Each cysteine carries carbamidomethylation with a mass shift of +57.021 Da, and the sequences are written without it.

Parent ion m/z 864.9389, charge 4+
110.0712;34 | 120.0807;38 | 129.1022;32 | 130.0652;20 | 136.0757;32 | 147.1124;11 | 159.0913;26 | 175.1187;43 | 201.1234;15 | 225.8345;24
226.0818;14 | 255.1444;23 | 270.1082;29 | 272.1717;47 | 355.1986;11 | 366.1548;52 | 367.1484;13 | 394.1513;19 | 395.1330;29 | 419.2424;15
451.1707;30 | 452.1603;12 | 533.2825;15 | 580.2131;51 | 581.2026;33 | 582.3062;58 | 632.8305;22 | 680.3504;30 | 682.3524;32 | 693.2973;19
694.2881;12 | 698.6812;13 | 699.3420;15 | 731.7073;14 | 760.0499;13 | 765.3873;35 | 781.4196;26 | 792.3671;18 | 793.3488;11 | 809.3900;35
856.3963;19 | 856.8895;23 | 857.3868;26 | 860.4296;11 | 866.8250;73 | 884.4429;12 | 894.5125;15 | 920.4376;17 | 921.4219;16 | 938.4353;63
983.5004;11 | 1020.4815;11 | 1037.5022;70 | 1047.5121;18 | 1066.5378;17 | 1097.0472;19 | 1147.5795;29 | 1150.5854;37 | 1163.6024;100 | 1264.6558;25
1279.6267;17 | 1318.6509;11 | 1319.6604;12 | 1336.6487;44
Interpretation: EM[+15.9949]HLAEQVTNNLKELAQQVTPGDIVSTYGVR, probability 0.90
Modifications: oxidation on M2
Chemical formula: C148H242N42O51S
Monoisotopic mass: 3455.7355 Da
Precursor mass error: -2.6 ppm
Bond coverage: 9 of 30
Organism: Homo sapiens
Observed mass: 3455.726 Da
Order not fixed by the main ion series: E1-Q17, G22-D23, S26-V30
Fragment matches: 110.0712 [H immonium]; 136.0757 [Y immonium]; 175.1187 [y1]; 270.1082 [PGD internal]; 355.1986 [VTPG internal]; 582.3062 [y11^2]; 632.8305 [y12^2]; 682.3524 [y6]; 698.6812 [b18^3]; 731.7073 [b19^3]; 765.3873 [b20^3]; 781.4196 [y7]; 860.4296 [prec-H2O^4]; 894.5125 [y8]; 983.5004 [b17^2]; 1047.5121 [b18^2]; 1066.5378 [y10]; 1097.0472 [b19^2]; 1147.5795 [b20^2]; 1163.6024 [y11]; 1264.6558 [y12]

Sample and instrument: organism=Homo sapiens. Conditions of this sample: strain: Expi293F; material: purified recombinant PBAF complex bound to acetylated nucleosome; treatment: DSS cross-linking with ADP-BeF3. Enzyme: trypsin. Measured on Q Exactive (HCD).